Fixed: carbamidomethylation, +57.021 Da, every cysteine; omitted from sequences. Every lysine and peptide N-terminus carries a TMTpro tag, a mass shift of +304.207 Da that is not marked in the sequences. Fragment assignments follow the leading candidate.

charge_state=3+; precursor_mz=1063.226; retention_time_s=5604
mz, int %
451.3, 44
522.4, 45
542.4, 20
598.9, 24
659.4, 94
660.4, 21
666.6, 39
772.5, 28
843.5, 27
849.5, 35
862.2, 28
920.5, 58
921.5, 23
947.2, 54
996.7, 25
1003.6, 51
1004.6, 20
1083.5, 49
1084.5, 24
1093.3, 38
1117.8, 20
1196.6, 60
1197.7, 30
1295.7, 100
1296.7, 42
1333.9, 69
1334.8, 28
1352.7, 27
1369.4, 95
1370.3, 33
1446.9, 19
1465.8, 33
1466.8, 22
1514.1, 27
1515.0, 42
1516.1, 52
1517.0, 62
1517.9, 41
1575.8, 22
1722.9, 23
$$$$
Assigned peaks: {"451.3": "y(1) +K", "522.4": "y(2) +A", "659.4": "y(3) +H", "772.5": "y(4) +I", "843.5": "y(5) +A", "1003.6": "y(6) +C", "666.6": "y(9)++ +TNL", "1446.9": "y(10) +D", "1575.8": "y(11) +E", "1722.9": "y(12) +F", "862.2": "y(12)++", "947.2": "y(14)++ +GL", "996.7": "y(15)++ +V", "849.5": "b(5)", "920.5": "b(6) +A", "1083.5": "b(7) +Y", "542.4": "b(7)++", "1196.6": "b(8) +L", "598.9": "b(8)++", "1295.7": "b(9) +V", "1352.7": "b(10) +G", "1465.8": "b(11) +L", "1093.3": "b(17)++", "1333.9": "b(21)++", "1369.4": "b(22)++ +A", "660.4": "y(3) isotope", "921.5": "b(6) isotope", "1004.6": "y(6) isotope", "1084.5": "b(7) isotope", "1197.7": "b(8) isotope", "1296.7": "b(9) isotope", "1466.8": "b(11) isotope"}
Best hit: QEASEAYLVGLFEDTNLCAIHAK
Assignment confidence: 99%
Formula: C129[13C]14H225N31[15N]4O44S | Monoisotopic mass: 3186.6516 Da | Share of listed intensity explained: 81% | Bonds covered: 16 of 22 | Observed mass: 3186.656 Da | Stretches of unproven order: Q1-E5, T15-L17

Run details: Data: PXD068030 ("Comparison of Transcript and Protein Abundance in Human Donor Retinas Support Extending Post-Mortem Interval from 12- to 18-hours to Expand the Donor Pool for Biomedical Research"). The sample derives from Homo sapiens. Sample details: material: retina (macular punch inferior to fovea); mixed in multiplex: post-mortem interval 12 h and 18 h, 7 donors; fraction: high pH fraction 27% acetonitrile. Peptides were generated by digestion with trypsin. How were the spectra acquired? On Orbitrap Eclipse, using CID. MS2 resolution: low (0.5 m/z tolerance).